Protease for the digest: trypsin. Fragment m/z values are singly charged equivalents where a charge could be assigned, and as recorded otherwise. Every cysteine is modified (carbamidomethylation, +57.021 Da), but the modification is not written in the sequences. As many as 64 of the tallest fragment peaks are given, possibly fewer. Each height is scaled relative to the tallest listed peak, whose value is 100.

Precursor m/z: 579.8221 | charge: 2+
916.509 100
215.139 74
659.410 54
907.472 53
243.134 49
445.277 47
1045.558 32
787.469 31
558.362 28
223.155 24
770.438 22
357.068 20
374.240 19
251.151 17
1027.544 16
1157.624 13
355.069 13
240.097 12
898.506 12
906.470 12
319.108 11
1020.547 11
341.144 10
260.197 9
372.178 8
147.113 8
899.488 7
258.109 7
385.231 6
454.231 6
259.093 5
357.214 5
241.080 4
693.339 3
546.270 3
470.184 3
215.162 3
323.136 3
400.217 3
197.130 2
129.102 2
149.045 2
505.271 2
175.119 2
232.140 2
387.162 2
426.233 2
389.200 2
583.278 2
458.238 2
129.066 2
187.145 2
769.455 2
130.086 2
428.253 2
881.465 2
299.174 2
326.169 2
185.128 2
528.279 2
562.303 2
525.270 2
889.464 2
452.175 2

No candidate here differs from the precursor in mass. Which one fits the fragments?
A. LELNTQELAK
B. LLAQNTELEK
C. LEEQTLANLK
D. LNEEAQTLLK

C, that is, LEEQTLANLK. How many b and y ions match? 4 for A, 2 for B, 11 for C and 3 for D.

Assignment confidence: firm, 99%
Identified fragments:
m/z 147.11: y1
m/z 260.20: y2
m/z 374.24: y3
m/z 445.28: y4
m/z 558.36: y5
m/z 659.41: y6
m/z 787.47: y7
m/z 916.51: y8
m/z 1045.56: y9
m/z 243.13: b2
m/z 372.18: b3
m/z 129.10: y1-H2O
m/z 130.09: y1-NH3
m/z 357.21: y3-NH3
m/z 428.25: y4-NH3
m/z 769.46: y7-H2O
m/z 770.44: y7-NH3
m/z 385.23: y7-H2O²⁺
m/z 898.51: y8-H2O
m/z 899.49: y8-NH3
m/z 1027.54: y9-H2O
m/z 583.28: b5-H2O
m/z 215.14: a2
m/z 185.13: LA internal
m/z 240.10: EQ-H2O internal
m/z 241.08: EE-H2O internal
m/z 258.11: EQ internal
m/z 259.09: EE internal
m/z 299.17: LAN internal
m/z 400.22: TLAN internal